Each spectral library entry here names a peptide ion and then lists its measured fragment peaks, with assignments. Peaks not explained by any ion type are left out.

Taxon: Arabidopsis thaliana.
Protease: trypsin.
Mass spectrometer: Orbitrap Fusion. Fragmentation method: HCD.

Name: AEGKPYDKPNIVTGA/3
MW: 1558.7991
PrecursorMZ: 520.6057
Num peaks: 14
147.076 722 y2
173.092 370 a2
201.087 250 b2
248.124 309 y3
325.188 139 PNI internal
368.194 96 b4-H2O
376.152 88 PYD internal
386.204 107 b4
504.245 102 KPYD internal
582.324 999 PNIVTG internal
607.316 159 b11(2+)
642.850 162 y12-H2O(2+)
761.344 114 b7
889.440 76 b8
Probability: 0.99